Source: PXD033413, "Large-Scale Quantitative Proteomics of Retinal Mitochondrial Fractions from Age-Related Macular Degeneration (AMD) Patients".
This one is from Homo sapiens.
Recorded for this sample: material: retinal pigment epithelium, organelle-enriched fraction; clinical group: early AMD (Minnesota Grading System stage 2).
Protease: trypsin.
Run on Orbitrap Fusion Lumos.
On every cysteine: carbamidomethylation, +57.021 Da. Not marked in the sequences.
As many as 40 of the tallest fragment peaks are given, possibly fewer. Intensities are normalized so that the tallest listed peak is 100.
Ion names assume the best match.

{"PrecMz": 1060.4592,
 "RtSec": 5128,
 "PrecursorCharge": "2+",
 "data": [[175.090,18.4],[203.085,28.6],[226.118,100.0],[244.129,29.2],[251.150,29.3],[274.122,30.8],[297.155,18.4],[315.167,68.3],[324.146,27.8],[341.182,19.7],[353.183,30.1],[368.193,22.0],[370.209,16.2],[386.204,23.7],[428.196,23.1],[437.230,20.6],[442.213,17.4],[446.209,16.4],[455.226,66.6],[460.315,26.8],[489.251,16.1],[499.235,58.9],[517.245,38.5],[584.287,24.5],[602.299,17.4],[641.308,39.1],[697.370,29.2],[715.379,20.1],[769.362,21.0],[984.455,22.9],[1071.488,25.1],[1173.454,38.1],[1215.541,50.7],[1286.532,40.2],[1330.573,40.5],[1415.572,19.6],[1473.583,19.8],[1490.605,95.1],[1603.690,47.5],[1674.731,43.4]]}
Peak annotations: 455.226 (y4); 641.308 (y5 +W); 769.362 (y6 +Q); 984.455 (y8 +SQ); 1071.488 (y9 +S); 1215.541 (y11 +GS); 1330.573 (y12 +D); 1490.605 (y13 +C); 1603.690 (y14 +I); 1674.731 (y15 +A); 244.129 (b3 +GSV); 315.167 (b4 +A); 446.209 (b5 +M); 517.245 (b6 +A); 1473.583 (y13-NH3); 226.118 (b3-H2O); 297.155 (b4-H2O); 428.196 (b5-H2O); 499.235 (b6-H2O); 489.251 (a6); 175.090 (int AM-CO); 203.085 (int AM); 251.150 (int HL); 274.122 (int IC); 324.146 (int WH); 437.230 (int WHL)
Match: GSVAMAICDGSSSQQWHLEG - confident, 99%
PTMs: only the fixed ones
Formula: C87H134N26O32S2
Calculated mass: 2118.9099 Da
Cleavages seen: 12 of 19
Protein's organism: Homo sapiens